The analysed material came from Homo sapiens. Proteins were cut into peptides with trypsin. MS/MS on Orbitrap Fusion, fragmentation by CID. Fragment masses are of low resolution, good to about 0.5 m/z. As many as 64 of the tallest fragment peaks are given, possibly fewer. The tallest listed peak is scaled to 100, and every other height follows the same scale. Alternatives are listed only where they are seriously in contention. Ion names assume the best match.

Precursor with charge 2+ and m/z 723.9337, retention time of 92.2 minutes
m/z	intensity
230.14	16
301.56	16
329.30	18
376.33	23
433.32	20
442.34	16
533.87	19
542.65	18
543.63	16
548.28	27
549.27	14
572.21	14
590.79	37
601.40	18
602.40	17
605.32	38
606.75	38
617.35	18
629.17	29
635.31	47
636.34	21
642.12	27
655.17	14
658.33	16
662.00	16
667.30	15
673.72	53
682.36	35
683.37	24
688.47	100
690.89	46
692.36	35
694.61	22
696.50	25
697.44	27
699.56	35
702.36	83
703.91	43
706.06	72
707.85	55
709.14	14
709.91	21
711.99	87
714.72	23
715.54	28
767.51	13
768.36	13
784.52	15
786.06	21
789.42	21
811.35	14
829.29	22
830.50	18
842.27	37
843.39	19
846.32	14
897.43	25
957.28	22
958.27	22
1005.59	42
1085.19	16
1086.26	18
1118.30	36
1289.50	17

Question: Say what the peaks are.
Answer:
mz,ion
601.40,y5
658.33,y6 +G
842.27,y8 +LA
1005.59,y9 +Y
1118.30,y10 +L
329.30,b1 +[TMT6plex]-V
442.34,b2 +L
605.32,b3 +Y
789.42,b5 +LA
846.32,b6 +G
714.72,parent-H2O++
843.39,y8 M+1

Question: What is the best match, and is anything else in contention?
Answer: [TMT6plex]-VLYLAGNQLAR, probability 0.95

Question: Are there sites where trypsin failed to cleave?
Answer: Missed cleavages: none.

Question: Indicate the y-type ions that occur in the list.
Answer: y5, y6, y8, y9 and y10.